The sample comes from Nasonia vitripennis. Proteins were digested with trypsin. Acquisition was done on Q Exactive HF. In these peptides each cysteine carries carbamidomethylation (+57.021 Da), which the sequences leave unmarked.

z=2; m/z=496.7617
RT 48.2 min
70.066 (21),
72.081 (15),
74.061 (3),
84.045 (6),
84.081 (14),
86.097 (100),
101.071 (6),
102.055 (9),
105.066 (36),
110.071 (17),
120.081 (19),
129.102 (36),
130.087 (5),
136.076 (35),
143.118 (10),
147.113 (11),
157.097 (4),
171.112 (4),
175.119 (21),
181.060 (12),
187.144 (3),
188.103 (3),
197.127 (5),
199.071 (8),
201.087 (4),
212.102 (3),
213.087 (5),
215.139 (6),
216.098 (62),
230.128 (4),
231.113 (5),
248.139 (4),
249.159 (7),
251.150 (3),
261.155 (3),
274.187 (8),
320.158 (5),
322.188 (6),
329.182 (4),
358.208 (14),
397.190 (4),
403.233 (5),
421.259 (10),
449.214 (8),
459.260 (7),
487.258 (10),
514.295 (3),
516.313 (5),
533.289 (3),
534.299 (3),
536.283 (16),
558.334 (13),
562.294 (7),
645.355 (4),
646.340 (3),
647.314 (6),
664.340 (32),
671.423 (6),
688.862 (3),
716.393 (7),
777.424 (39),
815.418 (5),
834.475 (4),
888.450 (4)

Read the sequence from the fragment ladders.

Precursor at m/z 496.7617 and 2+, hence neutral mass 991.509 Da.

y ladder as read from the C-terminus, with water plus a proton (19.018) as the base:
y1 175.119: +156.101 = R
y2 322.188: +147.069 = F
y3 421.259: +99.071 = V
y4 536.283: +115.024 = D
y5 664.340: +128.057 = Q
y6 777.424: +113.084 = L/I
The whole peptide (MH+) lies 215.09 above the last y ion, matching a gap that could be N + T, or Q + S

With a proton (1.007) as the starting point, the b ladder from the N-terminus reads:
b2 216.098: +215.091 = a gap that could be N + T, or Q + S
b3 329.182: +113.084 = L/I

The steps fix <215.091>LQDVFR, where a mass stands for residues that they leave open. L is written for L/I.

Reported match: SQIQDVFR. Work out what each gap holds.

The gap of 215.091 is SQ, calculated 215.091.
The peptide's calculated mass is 991.509 Da.

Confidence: very strong
Assigned peaks:
  72.081 immonium V
  84.045 immonium Q-NH3
  86.097 immonium L/I
  101.071 immonium Q
  120.081 immonium F
  175.119 y1
  188.103 a2
  199.071 b2-NH3
  216.098 b2
  322.188 y2
  329.182 b3
  421.259 y3
  536.283 y4
  647.314 y5-NH3
  664.340 y5
  777.424 y6
  888.450 y7-NH3
Probable second peptide in the scan: QFAELEVR (2+), giving y2 274.187, y3 403.233, y4 516.313, y5 645.355, y6 716.393